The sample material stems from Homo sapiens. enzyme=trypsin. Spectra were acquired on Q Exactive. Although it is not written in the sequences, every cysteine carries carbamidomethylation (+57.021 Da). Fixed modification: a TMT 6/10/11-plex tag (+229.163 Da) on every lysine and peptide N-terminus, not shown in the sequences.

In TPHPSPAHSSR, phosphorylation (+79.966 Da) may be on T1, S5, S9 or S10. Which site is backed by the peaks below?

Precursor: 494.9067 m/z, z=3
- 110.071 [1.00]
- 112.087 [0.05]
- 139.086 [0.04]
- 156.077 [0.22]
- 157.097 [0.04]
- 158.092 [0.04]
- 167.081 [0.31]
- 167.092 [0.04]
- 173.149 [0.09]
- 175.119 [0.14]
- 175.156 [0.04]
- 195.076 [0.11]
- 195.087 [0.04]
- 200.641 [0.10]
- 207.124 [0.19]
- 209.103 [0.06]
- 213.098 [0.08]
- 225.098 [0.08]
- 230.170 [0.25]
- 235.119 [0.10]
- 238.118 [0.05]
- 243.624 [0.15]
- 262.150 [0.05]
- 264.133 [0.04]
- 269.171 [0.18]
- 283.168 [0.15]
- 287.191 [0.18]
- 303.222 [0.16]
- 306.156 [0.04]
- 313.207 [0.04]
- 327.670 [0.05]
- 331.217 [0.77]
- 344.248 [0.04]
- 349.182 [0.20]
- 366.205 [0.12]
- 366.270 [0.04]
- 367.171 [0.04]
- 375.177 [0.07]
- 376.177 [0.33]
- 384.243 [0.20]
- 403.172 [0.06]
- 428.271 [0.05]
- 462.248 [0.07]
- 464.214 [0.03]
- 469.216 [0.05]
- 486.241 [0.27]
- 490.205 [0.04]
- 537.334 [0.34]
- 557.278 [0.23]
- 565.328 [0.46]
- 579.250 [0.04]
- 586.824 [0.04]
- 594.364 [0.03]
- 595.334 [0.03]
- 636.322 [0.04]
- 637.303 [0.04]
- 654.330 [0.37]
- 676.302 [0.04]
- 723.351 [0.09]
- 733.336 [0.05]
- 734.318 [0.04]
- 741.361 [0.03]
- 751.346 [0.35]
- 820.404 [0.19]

The modification sits at S5, so the peptide is TPHPS[Phospho]PAHSSR. There is a fit between b3++ at 283.168, b1+ at 331.217 and b3+ at 565.328 and S5, and none between b3++ at 283.168, b1+ at 331.217 and b3+ at 565.328 and T1. When tested against y4+ at 486.241, y5+ at 557.278 and y6+ at 654.330, the placement at S5 holds and the placement at S9 does not. Checked against y4+ at 486.241, y5+ at 557.278 and y6+ at 654.330: S5 fits, no fit for S10.

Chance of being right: 0.99
Assigned peaks: {"y1+": 175.119, "y2+": 262.150, "y3+": 349.182, "y4+": 486.241, "y4++": 243.624, "y5+": 557.278, "y6+": 654.330, "y6++": 327.670, "b1+": 331.217, "b2+": 428.271, "b3+": 565.328, "b3++": 283.168, "y1-NH3+": 158.092, "y4-NH3+": 469.216, "y6-H2O+": 636.322, "y6-NH3+": 637.303, "y7-H3PO4+": 723.351, "y8-H3PO4+": 820.404, "b5-H3PO4++": 366.205, "a1+": 303.222, "a3+": 537.334, "prec-H3PO4+++": 462.248, "int(PH-CO)": 207.124, "int(AH)": 209.103, "int(HS)": 225.098, "int(PH)": 235.119, "int(PAH)": 306.156, "H immonium": 110.071, "R-NH3 immonium": 112.087, "intact tag": 230.170}